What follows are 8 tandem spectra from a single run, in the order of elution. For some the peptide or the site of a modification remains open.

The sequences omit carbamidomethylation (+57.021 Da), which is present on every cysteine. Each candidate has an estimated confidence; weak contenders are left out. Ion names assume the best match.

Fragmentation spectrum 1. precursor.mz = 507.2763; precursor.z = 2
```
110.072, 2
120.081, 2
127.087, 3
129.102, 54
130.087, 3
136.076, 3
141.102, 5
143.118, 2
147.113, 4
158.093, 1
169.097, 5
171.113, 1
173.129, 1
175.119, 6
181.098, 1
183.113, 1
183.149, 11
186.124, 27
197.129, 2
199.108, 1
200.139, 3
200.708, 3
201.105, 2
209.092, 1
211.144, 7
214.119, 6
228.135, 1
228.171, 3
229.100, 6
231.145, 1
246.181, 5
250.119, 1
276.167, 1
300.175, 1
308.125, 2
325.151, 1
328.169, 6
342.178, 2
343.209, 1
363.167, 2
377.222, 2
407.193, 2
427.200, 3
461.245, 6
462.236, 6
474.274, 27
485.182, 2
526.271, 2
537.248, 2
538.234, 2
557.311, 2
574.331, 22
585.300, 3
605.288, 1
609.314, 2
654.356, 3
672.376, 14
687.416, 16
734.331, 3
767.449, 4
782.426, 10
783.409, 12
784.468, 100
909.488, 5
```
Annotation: 147.11 y1 +K, 246.18 y2 +V, 377.22 y3 +M, 474.27 y4 +P, 672.38 y6 +PT, 214.12 b2 +NV, 342.18 b3 +Q, 129.10 y1-H2O, 130.09 y1-NH3, 557.31 y5-H2O, 782.43 y7-H2O, 783.41 y7-NH3, 325.15 b3-NH3, 186.12 a2, 328.17 PMV internal, 427.20 PTPM internal, 526.27 PTPMV internal
Candidate: NVQPTPMVK
Estimated confidence: 99%
Runners-up: none close
Calculated mass: 1012.5376 Da | Intensity explained: 41%
Probably co-isolated: VKPLLNATR, charge 2, m/z 506.32; its peaks: 175.12 y1, 228.17 b2, 276.17 y2, 461.25 y4, 574.33 y5, 687.42 y6, 784.47 y7

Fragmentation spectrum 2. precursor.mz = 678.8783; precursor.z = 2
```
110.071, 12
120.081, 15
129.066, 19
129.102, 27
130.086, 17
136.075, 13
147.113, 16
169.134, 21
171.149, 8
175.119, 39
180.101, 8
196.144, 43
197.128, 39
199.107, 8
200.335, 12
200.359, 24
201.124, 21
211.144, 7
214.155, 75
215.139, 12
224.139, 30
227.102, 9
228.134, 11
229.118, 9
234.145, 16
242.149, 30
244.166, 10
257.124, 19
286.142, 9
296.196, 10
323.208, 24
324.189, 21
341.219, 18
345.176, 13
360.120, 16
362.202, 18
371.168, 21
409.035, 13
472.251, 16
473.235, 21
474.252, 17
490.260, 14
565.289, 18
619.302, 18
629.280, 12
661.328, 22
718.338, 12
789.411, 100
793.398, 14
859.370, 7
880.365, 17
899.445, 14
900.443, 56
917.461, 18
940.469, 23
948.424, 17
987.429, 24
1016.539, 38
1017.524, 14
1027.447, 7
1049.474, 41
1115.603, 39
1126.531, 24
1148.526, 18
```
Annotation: 147.11 y1 +K, 234.15 y2 +S, 362.20 y3 +Q, 490.26 y4 +Q, 619.30 y5 +E, 789.41 y7 +GL, 917.46 y8 +Q, 1016.54 y9 +V, 1115.60 y10 +V, 242.15 b2 +QI, 341.22 b3 +V, 129.10 y1-H2O, 130.09 y1-NH3, 345.18 y3-NH3, 472.25 y4-H2O, 473.24 y4-NH3, 899.45 y8-H2O, 900.44 y8-NH3, 224.14 b2-H2O, 323.21 b3-H2O, 324.19 b3-NH3, 214.16 a2, 228.13 VQ internal, 257.12 QQ internal
Candidate: QIVVQGLEQQSK
Estimated confidence: 99%
Runners-up: none close
Calculated mass: 1355.7409 Da | Intensity explained: 49%

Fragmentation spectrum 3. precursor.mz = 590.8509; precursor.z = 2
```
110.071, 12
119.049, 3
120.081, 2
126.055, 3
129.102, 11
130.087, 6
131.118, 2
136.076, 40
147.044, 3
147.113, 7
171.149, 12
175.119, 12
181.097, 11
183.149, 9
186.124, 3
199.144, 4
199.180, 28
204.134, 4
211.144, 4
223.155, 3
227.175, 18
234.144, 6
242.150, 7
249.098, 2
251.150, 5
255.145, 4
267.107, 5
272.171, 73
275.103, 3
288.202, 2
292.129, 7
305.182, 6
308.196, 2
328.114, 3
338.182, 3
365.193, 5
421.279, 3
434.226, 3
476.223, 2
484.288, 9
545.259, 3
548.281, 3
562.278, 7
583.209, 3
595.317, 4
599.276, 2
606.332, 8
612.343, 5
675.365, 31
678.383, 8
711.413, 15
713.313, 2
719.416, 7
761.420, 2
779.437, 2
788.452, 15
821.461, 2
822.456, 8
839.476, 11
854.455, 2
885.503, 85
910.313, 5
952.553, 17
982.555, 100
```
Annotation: 147.11 y1 +K, 204.13 y2 +G, 305.18 y3 +T, 434.23 y4 +E, 562.28 y5 +Q, 675.37 y6 +L, 338.18 y6++, 788.45 y7 +I, 885.50 y8 +P, 982.56 y9 +P, 199.14 b2 +VV, 129.10 y1-H2O, 130.09 y1-NH3, 186.12 y2-H2O, 545.26 y5-NH3, 171.15 a2, 183.15 PI-CO internal, 199.18 IL-CO internal, 211.14 PI internal, 227.18 IL internal, 242.15 LQ internal, 308.20 PPI internal, 421.28 PPIL internal, 678.38 PPILQE internal
Candidate: VVPPILQETGK
Estimated confidence: 99%
Runners-up: none close
Calculated mass: 1179.6863 Da | Intensity explained: 55%

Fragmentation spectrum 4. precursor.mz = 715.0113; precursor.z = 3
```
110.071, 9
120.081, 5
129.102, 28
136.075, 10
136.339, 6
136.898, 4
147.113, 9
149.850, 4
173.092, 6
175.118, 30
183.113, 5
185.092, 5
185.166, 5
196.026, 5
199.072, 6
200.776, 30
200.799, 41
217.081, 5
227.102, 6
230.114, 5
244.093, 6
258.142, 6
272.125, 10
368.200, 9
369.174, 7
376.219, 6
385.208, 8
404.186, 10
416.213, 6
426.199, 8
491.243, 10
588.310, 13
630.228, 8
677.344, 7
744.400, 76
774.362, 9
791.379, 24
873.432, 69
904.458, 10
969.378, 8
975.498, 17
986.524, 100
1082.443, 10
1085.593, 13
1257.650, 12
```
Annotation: 147.11 y1 +K, 376.22 y3 +TQ, 491.24 y4 +D, 677.34 y6 +SV, 791.38 y7 +N, 904.46 y8 +L, 975.50 y9 +A, 244.09 b2 +NE, 630.23 b5 +QEE, 129.10 y1-H2O, 258.14 y2-NH3, 774.36 y7-NH3, 1257.65 y12-NH3
Candidate: NEQEEPAAEAVALNSVDTQK
Estimated confidence: 90%
Runners-up: none close
Calculated mass: 2142.0077 Da | Intensity explained: 22%

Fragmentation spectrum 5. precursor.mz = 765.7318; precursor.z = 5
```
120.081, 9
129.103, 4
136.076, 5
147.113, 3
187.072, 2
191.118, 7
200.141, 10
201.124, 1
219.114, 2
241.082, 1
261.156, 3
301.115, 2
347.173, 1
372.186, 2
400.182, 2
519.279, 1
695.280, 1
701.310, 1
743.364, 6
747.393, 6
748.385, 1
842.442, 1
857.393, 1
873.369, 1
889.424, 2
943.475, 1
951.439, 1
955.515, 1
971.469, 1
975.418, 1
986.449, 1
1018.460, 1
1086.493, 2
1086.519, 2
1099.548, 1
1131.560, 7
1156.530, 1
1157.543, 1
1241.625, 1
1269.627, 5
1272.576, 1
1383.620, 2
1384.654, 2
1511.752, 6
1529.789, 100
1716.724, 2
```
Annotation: 147.11 y1 +K, 519.28 y5, 743.36 y7 +SH, 372.19 y7++, 842.44 y8 +V, 971.47 y9 +E, 1086.52 y10 +D, 1272.58 y12 +GE, 701.31 y13++ +E, 1716.72 y16 +GEE, 219.11 b2 +AF, 347.17 b3 +Q, 129.10 y1-H2O, 1383.62 y13-H2O, 951.44 b9-NH3, 191.12 a2, 120.08 imm F
Candidate: AFQANTTPHHHHVEENEEGEEEGEDEVSHGDVTK
Estimated confidence: 90%
Runners-up: none close
Calculated mass: 3823.6218 Da | Intensity explained: 22%

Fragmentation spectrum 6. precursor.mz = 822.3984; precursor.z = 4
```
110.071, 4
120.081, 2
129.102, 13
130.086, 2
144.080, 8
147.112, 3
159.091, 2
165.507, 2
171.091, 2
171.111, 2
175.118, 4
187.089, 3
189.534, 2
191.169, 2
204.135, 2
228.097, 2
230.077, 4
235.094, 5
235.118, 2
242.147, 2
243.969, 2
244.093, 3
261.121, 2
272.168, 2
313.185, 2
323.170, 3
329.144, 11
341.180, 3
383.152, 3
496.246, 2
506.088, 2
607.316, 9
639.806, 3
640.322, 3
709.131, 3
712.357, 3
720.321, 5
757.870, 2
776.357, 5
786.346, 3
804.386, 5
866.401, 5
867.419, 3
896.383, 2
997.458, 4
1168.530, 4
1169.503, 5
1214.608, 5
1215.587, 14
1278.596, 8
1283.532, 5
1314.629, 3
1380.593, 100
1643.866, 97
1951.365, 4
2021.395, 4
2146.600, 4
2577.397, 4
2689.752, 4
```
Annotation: 147.11 y1 +K, 204.14 y2 +G, 776.36 y7, 1278.60 y11, 639.81 y11++, 867.42 y15++, 171.11 b2 +IG, 129.10 y1-H2O, 130.09 y1-NH3, 712.36 y7-CH4SO, 1214.61 y11-CH4SO, 341.18 b4-H2O, 110.07 imm H
Candidate: IGTSLPSPHSDVCTTLQDVPYKNPDNVM[Oxidation]GK
Estimated confidence: 60%
Runners-up: something else, probability 40%

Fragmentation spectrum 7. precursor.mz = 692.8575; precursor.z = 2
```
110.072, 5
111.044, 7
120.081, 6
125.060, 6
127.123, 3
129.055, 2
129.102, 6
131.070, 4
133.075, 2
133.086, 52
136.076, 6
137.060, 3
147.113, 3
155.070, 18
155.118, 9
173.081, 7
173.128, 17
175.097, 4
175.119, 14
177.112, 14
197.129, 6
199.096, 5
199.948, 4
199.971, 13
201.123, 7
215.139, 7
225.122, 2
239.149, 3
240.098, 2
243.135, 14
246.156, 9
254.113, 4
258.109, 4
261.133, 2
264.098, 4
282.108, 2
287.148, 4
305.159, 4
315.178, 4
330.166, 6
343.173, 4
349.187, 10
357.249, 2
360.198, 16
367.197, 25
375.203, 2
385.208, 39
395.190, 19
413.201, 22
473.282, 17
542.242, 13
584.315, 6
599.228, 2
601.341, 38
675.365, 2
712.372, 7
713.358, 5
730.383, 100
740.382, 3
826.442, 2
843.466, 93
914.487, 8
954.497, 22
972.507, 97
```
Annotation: 175.12 y1 +R, 246.16 y2 +A, 360.20 y3 +N, 473.28 y4 +L, 601.34 y5 +Q, 730.38 y6 +E, 843.47 y7 +I, 972.51 y8 +E, 413.20 b4, 542.24 b5 +E, 343.17 y3-NH3, 584.32 y5-NH3, 712.37 y6-H2O, 713.36 y6-NH3, 826.44 y7-NH3, 954.50 y8-H2O, 282.11 b3-H2O, 395.19 b4-H2O, 385.21 a4, 173.13 SI-CO internal, 201.12 SI internal, 215.14 IE-CO internal, 225.12 IE-H2O internal, 240.10 EQ-H2O internal, 243.14 IE internal, 258.11 EQ internal, 330.17 SIE internal
Candidate: [Gln->pyro-Glu]-QTSIEIEQLNAR
Estimated confidence: 99%
Runners-up: none close
Calculated mass: 1383.6994 Da | Intensity explained: 69%

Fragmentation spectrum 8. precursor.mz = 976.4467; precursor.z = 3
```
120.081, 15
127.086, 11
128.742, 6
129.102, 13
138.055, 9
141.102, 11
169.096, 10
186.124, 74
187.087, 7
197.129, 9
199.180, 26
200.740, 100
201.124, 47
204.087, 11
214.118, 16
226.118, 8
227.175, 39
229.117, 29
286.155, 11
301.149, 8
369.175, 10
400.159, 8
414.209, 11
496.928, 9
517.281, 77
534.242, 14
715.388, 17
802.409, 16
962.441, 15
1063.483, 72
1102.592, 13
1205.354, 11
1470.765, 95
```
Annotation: 517.28 y4, 715.39 y6 +PT, 802.41 y7 +S, 962.44 y8 +C, 1063.48 y9 +T, 286.16 b2 +VW, 414.21 b3 +Q, 129.10 y1-H2O, 301.15 y5-NH3++, 120.08 imm F
Candidate: VWQGQAFETMEGSVNSLTCSPTPCLK
Estimated confidence: 90%
Runners-up: none close
Calculated mass: 2926.3300 Da | Intensity explained: 31%

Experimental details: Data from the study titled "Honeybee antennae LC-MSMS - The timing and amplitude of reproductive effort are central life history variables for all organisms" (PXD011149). In terms of species, the sample is from Apis mellifera. Proteolytic enzyme: trypsin. Mass spectrometer: Q Exactive.